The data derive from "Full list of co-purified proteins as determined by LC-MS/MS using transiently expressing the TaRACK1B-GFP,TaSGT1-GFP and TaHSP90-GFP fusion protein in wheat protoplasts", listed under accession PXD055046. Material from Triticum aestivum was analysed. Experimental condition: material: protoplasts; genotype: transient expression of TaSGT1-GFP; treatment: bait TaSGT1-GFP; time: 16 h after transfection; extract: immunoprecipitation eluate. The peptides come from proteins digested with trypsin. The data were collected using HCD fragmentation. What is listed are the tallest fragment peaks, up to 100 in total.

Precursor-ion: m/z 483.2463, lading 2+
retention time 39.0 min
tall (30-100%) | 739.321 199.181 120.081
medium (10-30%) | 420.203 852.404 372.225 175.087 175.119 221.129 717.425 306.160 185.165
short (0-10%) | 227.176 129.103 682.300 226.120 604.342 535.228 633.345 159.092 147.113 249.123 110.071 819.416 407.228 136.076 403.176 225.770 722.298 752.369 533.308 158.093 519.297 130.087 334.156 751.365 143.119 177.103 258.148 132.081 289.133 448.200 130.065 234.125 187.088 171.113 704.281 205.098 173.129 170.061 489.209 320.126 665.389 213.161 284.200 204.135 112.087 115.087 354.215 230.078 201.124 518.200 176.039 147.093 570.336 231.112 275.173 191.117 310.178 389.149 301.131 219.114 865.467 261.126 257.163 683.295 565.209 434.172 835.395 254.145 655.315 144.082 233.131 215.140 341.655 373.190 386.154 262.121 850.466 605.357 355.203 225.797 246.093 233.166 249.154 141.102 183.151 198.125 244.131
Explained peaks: 112.087 immonium R-NH3, 120.081 immonium F, 143.119 int(IG-CO), 158.093 y1-NH3, 171.113 int(IG), 175.119 y1, 177.103 int(GF-CO), 199.181 a2, 205.098 int(GF), 227.176 b2, 230.078 int(DN), 246.093 int(NM), 284.200 b3, 289.133 y2-NH3, 306.160 y2, 320.126 int(GFD), 341.655 y5++, 403.176 y3-NH3, 420.203 y3, 518.200 y4-NH3, 535.228 y4, 682.300 y5, 722.298 y6-NH3, 739.321 y6, 852.404 y7
Leading candidate: IIGFDNMR
How sure: secure
Monoisotopic mass: 964.4800 Da
Error: -2.1 ppm
Explained intensity: 57%
Bonds covered: 7 of 7